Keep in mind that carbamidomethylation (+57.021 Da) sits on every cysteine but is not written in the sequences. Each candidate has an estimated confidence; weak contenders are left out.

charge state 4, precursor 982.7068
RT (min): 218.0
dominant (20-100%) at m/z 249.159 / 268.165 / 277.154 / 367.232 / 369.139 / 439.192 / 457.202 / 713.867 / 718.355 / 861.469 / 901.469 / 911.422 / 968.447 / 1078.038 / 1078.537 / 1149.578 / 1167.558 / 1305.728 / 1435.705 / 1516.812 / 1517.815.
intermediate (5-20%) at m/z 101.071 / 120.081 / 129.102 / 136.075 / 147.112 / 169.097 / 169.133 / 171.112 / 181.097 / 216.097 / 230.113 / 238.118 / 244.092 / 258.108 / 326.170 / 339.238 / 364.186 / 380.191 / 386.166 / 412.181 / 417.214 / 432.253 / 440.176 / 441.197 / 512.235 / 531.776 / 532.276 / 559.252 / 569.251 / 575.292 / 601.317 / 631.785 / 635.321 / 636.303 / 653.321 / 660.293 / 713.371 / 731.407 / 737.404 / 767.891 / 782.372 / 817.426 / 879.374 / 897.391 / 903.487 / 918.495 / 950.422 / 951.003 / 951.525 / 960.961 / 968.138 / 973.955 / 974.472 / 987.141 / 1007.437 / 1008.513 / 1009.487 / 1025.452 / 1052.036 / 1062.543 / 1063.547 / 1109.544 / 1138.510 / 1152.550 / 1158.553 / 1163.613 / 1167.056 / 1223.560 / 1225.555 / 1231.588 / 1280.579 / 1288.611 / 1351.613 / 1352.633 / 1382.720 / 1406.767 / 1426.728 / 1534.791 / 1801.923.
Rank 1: QEQAPVEDAGPTGANEDDSDVPAVVPLSEYDAVEREK selected as M+1 0.90
Modifications: none; Formula: C165H256N44O67; Explained intensity: 58%; Backbone bonds with an ion: 27 of 36; Protein's organism: Homo sapiens; Neutral mass: 3926.798 Da (M+1 peak)
Annotation:
101.071	a1
129.102	y1-18
136.075	imm. Y
147.112	y1
169.097	internal-AP
171.112	internal-AV
216.097	internal-NE-28
230.113	a2
244.092	internal-NE
258.108	b2
268.165	internal-APV
326.170	internal-PVE
367.232	internal-VPAV
369.139	b3-17
380.191	y9^3
386.166	b3
432.253	y3
439.192	b4-18
440.176	b4-17
441.197	internal-PVED
457.202	b4
512.235	internal-PVEDA
601.317	y16^3
635.321	b6-18
636.303	b6-17
653.321	b6
718.355	y12^2
731.407	y6
767.891	y13^2
782.372	b7
817.426	y14^2
879.374	b8-18
897.391	b8
901.469	y16^2
950.422	b9-18
951.003	y17^2
968.138	y27^3
968.447	b9
987.141	y28^3
1007.437	b10-18
1008.513	y18^2
1009.487	y8
1025.452	b10
1052.036	y19^2
1109.544	y20^2
1158.553	y21-17^2
1167.056	y21^2
1167.558	y21^2 13C
1223.560	b12
1225.555	y10
1231.588	y22^2
1280.579	b13
1288.611	y23^2
1351.613	b14
1352.633	y25^2
1435.705	y12
1534.791	y13
1801.923	y16

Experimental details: Sample organism: Homo sapiens. Conditions of this sample: material: primary fallopian tube epithelial cells. Proteolysis: trypsin. Frag. method: HCD.